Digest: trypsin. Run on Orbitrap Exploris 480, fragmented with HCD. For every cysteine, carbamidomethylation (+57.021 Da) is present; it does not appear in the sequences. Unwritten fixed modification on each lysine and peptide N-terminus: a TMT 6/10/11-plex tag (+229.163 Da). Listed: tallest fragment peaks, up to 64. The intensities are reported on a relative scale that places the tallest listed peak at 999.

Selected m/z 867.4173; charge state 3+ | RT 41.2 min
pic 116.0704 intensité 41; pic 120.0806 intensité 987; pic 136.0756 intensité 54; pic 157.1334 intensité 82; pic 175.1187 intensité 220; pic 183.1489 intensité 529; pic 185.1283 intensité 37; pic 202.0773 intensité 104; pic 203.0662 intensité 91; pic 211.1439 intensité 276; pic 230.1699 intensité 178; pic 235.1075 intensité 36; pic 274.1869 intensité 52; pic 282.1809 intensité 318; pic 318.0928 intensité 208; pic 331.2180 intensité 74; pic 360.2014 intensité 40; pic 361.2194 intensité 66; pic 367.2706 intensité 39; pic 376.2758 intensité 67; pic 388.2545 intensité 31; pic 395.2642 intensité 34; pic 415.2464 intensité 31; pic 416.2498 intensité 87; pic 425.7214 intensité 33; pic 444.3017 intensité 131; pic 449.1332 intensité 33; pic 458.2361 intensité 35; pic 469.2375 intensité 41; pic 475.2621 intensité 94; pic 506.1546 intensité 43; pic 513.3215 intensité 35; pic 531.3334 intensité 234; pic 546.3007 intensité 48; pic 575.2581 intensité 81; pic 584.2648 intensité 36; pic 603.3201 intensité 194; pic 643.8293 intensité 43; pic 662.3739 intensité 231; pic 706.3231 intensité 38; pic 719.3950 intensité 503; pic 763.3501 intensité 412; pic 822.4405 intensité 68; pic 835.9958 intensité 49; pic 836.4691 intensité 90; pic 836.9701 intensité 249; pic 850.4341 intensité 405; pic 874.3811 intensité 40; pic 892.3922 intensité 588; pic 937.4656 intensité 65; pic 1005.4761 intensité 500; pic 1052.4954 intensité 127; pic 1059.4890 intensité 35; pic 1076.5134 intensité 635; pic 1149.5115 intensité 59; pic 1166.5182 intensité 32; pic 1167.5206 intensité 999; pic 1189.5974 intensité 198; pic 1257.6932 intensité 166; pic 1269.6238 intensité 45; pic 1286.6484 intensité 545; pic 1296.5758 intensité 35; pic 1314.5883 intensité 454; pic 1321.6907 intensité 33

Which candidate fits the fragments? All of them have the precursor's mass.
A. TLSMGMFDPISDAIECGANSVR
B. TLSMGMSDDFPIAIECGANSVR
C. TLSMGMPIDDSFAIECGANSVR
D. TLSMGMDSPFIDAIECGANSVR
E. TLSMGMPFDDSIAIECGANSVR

B = TLSMGMSDDFPIAIECGANSVR. Count of matched b and y ions: 16 for A, 23 for B, 16 for C, 17 for D and 17 for E.

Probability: 0.99
Peak assignments: 120.0806 (immonium F), 157.1334 (int. IA-CO), 175.1187 (y(1)), 183.1489 (int. PI-CO), 185.1283 (int. IA), 203.0662 (int. SD), 211.1439 (int. PI), 230.1699 (tag ion), 274.1869 (y(2)), 282.1809 (int. PIA), 318.0928 (int. SDD), 331.2180 (b(1)), 361.2194 (y(3)), 395.2642 (int. PIAI), 444.3017 (b(2)), 449.1332 (int. MSDD), 458.2361 (y(4)-NH3), 475.2621 (y(4)), 513.3215 (b(3)-H2O), 531.3334 (b(3)), 546.3007 (y(5)), 603.3201 (y(6)), 643.8293 (y(12) 2+), 662.3739 (b(4)), 719.3950 (b(5)), 763.3501 (y(7)), 822.4405 (a(6)), 850.4341 (b(6)), 874.3811 (y(8)-H2O), 892.3922 (y(8)), 937.4656 (b(7)), 1005.4761 (y(9)), 1052.4954 (b(8)), 1059.4890 (y(10)-NH3), 1076.5134 (y(10)), 1149.5115 (b(9)-H2O), 1167.5206 (b(9)), 1189.5974 (y(11)), 1269.6238 (y(12)-NH3), 1286.6484 (y(12)), 1296.5758 (b(10)-H2O), 1314.5883 (b(10))